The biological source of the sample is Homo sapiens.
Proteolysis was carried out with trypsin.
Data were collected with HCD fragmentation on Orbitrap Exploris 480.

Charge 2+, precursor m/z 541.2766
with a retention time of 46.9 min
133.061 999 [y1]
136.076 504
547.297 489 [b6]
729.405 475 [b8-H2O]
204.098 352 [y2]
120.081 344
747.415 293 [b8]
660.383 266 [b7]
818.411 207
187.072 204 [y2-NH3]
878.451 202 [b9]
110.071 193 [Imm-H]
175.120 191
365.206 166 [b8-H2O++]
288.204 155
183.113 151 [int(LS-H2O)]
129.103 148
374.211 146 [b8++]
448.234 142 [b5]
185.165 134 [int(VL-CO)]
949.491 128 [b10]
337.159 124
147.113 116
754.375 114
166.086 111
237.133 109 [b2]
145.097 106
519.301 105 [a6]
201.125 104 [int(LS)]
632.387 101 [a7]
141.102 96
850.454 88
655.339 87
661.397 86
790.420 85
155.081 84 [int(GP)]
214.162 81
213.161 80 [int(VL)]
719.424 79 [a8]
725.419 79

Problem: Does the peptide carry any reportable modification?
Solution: None to report.

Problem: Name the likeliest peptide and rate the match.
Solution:
#1 HVGPGVLSMAN | firm, 99%

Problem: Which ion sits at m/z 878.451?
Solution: m/z 878.451 is assigned as b9, that is, the first 9 residues (HVGPGVLSM), charge 1+.